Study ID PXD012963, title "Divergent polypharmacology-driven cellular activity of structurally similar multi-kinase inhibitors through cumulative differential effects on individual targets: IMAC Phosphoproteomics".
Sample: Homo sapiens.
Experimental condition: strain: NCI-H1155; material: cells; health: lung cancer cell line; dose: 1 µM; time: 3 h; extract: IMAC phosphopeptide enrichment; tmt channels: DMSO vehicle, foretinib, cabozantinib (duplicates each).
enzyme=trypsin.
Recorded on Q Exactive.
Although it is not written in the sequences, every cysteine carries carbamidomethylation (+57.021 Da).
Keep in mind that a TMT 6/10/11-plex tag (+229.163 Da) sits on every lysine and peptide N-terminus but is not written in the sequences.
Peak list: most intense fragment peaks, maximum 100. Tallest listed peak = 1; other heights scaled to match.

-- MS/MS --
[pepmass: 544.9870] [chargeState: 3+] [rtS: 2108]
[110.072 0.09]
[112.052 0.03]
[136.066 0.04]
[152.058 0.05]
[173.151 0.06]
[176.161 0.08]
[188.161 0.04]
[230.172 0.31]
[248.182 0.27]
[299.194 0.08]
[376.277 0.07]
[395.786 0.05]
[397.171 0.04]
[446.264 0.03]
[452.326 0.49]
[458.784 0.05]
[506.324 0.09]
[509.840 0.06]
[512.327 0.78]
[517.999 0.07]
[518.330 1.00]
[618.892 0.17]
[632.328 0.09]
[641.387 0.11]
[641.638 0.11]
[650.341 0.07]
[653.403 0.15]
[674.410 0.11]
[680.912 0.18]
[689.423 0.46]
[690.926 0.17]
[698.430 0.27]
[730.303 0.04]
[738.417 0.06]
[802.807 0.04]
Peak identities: 376.277 is y1 | 395.786 is y3++ | 452.326 is y4++ | 509.840 is y5++ | 618.892 is y7++ | 397.171 is b1 | 730.303 is b4 | 446.264 is b2-H3PO4 | 632.328 is b4-H3PO4 | 512.327 is parent-H3PO4+++ | 230.172 is intact tag
Match: S(+79.97)FADIGKK (prob. 0.99)
Molecular formula: C63[13C]12H125N13[15N]3O21P | Monoisotopic mass: 1631.9256 Da | Share of listed intensity explained: 37% | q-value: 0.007 | Neutral mass: 1631.939 Da